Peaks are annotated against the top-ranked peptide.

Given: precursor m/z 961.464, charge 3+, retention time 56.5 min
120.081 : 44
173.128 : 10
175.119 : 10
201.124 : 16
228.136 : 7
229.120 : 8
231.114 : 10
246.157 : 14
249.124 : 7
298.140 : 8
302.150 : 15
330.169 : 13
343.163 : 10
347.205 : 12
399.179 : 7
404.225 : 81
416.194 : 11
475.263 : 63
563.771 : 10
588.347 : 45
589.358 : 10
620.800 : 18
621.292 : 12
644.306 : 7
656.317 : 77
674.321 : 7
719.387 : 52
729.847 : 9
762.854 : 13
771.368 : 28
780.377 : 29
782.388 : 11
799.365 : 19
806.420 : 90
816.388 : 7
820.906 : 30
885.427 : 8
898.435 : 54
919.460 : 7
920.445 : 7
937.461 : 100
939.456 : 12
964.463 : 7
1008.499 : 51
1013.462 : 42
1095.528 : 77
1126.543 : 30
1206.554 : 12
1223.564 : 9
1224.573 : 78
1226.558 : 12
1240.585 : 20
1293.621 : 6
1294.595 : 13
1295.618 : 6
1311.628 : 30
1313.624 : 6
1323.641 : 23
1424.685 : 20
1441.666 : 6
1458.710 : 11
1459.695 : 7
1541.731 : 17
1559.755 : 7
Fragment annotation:
ion	m/z
F immonium	120.081
internal TV-CO	173.128
y1+	175.119
internal TV	201.124
internal LN	228.136
internal DL	229.120
internal FT-H2O	231.114
y2+	246.157
internal FT	249.124
internal TVE	330.169
internal DLN	343.163
y3+	347.205
y4+	404.225
y5+	475.263
b10++	563.771
y6+	588.347
b11++	620.800
b12++	656.317
y7+	719.387
b13++	729.847
b14-H2O++	771.368
b14++	780.377
b7+	799.365
y8+	806.420
b15-H2O++	820.906
b16-H2O++	885.427
b8+	898.435
y9+	937.461
b18-H2O++	964.463
y10+	1008.499
b9+	1013.462
y11+	1095.528
b10+	1126.543
y12-H2O+	1206.554
b11-NH3+	1223.564
y12+	1224.573
b11+	1240.585
b12-H2O+	1293.621
b12-NH3+	1294.595
b12+	1311.628
y13+	1323.641
y14+	1424.685
b13-NH3+	1441.666
b14-H2O+	1541.731
b14+	1559.755
Hits:
  [-17.0265]-QIAEDKMVDLNAFTVESAMSMIAGTAR	0.99
Mods: cyclisation to pyroglutamate on the N-terminus
Elemental formula: C122H200N32O42S3
Calculated monoisotopic mass: 2881.3660 Da
Source protein: Large ribosomal subunit protein uL11 (rplK, F0RA34)
Protein positions: 107-133
Residues whose order the peaks leave open: Q1-M7

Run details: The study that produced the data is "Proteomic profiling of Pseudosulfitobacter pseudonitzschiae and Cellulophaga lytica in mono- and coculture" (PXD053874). Species listed for the study: Cellulophaga lytica and Pseudosulfitobacter pseudonitzschiae. The proteins were cleaved with trypsin. MS instrument: Orbitrap Exploris 480 | fragmentation: HCD.